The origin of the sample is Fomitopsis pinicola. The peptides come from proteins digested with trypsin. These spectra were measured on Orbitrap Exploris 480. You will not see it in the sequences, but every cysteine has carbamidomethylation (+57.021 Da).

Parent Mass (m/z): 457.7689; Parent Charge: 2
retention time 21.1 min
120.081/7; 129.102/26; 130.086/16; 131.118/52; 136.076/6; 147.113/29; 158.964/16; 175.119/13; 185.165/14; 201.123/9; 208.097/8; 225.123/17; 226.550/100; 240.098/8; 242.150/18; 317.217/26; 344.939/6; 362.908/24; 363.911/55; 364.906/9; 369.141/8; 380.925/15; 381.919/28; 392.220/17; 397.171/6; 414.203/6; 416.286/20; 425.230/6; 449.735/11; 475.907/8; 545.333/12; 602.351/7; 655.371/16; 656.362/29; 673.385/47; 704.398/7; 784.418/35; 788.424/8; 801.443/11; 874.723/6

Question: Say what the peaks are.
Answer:
147.113  y1
317.217  y3
416.286  y4
545.333  y5
673.385  y6
801.443  y7
242.150  b2
129.102  y1-H2O
130.086  y1-NH3
655.371  y6-H2O
656.362  y6-NH3
784.418  y7-NH3
392.220  y7-H2O^2+
225.123  b2-NH3

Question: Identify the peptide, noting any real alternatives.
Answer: LQQEVGIK (secure)

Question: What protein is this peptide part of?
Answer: UROD/MetE-like protein (DAEQUDRAFT_722432, A0A165T230, Daedalea quercina), residues 54 to 61; it is shared, with other genes numbering 1.

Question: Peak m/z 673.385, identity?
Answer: That's y6 at m/z 673.385, in other words the last 6 residues (QEVGIK), charge 1+.

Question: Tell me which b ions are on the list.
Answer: b2.